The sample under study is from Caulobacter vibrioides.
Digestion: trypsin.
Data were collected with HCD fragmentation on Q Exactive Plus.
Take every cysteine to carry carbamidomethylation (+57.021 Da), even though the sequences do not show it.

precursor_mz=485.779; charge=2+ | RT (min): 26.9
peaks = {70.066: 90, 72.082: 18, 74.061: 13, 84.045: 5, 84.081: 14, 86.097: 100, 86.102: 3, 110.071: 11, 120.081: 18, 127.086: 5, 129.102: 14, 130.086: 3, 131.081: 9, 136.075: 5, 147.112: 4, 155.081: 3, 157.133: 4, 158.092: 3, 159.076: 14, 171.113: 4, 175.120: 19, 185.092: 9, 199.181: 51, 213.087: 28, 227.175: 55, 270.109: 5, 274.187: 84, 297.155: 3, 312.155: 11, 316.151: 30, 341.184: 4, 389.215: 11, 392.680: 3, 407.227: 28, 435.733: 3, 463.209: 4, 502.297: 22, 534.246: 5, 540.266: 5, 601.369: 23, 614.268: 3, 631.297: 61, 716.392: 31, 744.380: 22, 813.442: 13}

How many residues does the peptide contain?
A total of 8 residues.

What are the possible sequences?
ILLPAQCR
How sure: 0.99

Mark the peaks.
175.120 -> y_1 | 463.209 -> y_3 | 534.246 -> y_4 | 631.297 -> y_5 | 316.151 -> y_5(2+) | 744.380 -> y_6 | 227.175 -> b_2 | 158.092 -> y_1-17 | 614.268 -> y_5-17 | 199.181 -> a_2 | 297.155 -> internal PAQ | 70.066 -> imm(P) | 84.045 -> imm(Q-17) | 86.097 -> imm(L/I)